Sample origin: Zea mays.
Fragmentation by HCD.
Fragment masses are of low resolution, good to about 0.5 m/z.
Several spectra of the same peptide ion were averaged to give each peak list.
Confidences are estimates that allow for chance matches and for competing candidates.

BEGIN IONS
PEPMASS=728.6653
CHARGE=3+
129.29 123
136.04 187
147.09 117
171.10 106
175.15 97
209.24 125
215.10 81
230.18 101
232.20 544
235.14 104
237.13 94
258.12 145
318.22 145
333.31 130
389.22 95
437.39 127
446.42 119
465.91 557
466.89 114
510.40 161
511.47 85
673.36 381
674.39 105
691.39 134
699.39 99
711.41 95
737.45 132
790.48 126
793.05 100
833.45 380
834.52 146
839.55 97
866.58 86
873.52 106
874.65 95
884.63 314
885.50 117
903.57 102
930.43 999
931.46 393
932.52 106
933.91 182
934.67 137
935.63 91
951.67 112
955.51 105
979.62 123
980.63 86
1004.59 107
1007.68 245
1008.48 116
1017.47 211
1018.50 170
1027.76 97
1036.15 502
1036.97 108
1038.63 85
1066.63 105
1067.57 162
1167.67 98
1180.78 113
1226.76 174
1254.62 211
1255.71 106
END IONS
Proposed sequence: LGFVYRENSTSPC(cam)YYDGR (confidence 0.99)
Monoisotopic mass: 2182.9742 Da
Matched peaks: 136.04 is imm Y, 171.10 is b2+, 175.15 is y1+, 232.20 is y2+, 318.22 is b3+, 465.91 is y7++, 510.40 is y4+, 673.36 is y5+, 674.39 is y5+ isotope, 833.45 is y6+, 834.52 is y6+ isotope, 884.63 is y14++, 930.43 is y7+, 931.46 is y7+ isotope, 933.91 is y15++, 979.62 is b8+, 980.63 is b8+ isotope, 1007.68 is y16++, 1017.47 is y8+, 1018.50 is y8+ isotope, 1036.15 is y17++, 1066.63 is b9+, 1167.67 is b10+, 1254.62 is b11+, 1255.71 is b11+ isotope